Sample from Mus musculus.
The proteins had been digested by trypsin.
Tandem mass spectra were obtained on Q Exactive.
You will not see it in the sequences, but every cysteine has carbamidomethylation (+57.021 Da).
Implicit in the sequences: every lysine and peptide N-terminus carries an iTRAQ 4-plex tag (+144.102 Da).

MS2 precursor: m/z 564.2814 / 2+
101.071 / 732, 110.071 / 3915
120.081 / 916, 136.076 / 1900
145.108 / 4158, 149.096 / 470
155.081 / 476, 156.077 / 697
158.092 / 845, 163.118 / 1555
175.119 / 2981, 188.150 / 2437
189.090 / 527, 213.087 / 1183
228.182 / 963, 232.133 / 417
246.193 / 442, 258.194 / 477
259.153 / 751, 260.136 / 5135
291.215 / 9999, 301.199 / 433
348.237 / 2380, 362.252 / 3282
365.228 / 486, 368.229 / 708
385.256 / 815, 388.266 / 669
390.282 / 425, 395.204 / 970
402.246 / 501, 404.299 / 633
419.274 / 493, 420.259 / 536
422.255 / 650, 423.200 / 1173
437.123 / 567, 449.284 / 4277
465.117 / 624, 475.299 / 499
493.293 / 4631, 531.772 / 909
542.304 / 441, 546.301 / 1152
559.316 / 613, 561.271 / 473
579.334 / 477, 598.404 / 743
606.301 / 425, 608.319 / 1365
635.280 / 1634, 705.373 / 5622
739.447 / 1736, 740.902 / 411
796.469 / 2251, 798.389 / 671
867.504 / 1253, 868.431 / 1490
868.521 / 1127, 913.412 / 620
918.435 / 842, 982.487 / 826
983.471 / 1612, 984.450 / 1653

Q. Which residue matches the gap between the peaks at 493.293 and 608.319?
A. Here the gap is 115.026, a match for aspartate (D) with its residue mass of 115.027.

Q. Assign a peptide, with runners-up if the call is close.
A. DYPDMAK - very likely, 90%

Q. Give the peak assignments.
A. 291.215 [y1]; 705.373 [y5]; 260.136 [b1]; 493.293 [y3]; 145.108 [intact tag]; 362.252 [y2]; 136.076 [immonium Y]; 635.280 [b4]; 868.431 [y6]; 608.319 [y4]; 423.200 [b2]; 395.204 [a2]

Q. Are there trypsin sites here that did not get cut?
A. Zero.

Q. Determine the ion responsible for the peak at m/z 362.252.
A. The ion observed at m/z 362.252 is y2. It represents the last 2 residues (AK), charge 1+.

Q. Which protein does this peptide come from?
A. Sterol carrier protein 2 (Scp2, P32020), residues 34 to 40.

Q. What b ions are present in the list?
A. b1, b2 and b4.